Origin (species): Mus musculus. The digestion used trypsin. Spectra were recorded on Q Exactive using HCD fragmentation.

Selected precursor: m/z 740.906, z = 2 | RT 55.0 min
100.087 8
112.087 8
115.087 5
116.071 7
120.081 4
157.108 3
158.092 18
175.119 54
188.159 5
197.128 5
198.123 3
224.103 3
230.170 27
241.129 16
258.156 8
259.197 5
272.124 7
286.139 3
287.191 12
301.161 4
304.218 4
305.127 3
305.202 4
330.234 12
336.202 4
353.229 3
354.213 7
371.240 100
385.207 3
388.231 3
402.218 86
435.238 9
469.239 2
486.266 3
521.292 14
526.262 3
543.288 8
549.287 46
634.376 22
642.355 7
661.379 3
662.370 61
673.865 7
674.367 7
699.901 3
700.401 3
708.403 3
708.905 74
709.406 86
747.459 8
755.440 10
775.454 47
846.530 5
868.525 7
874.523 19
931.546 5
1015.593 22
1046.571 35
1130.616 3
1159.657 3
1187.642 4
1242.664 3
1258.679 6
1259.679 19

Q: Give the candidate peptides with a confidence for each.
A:
- [TMT6plex]-GDFILVGDLM[Oxidation]R, 0.99

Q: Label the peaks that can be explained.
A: 371.240 = y3-CH4SO; 402.218 = b2; 709.406 = prec-CH4SO 2+ 13C; 708.905 = prec-CH4SO 2+; 662.370 = b4; 175.119 = y1; 775.454 = b5; 549.287 = b3; 1046.571 = b8; 230.170 = intact tag; 1015.593 = y9-CH4SO; 634.376 = a4; 874.523 = b6; 158.092 = y1-NH3; 521.292 = a3; 287.191 = b1; 755.440 = y7-CH4SO; 435.238 = y3; 112.087 = Imm-R-NH3; 543.288 = y5-CH4SO; 747.459 = a5; 258.156 = y2-CH4SO; 642.355 = y6-CH4SO; 868.525 = y8-CH4SO; 272.124 = internal VGD; 931.546 = b7; 846.530 = a6; 259.197 = a1; 120.081 = Imm-F; 385.207 = internal LVGD; 486.266 = y4-CH4SO; 286.139 = internal GDL; 305.127 = y2-NH3; 157.108 = y1-H2O; 1159.657 = b9; 1130.616 = y10-CH4SO

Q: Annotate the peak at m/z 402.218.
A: The m/z 402.218 peak is b2, meaning the first 2 residues (GD), charge 1+.

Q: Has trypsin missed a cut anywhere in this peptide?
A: There are none.

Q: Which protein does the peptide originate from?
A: DNA damage-binding protein 1 (Ddb1, Q3U1J4), residues 918 to 928.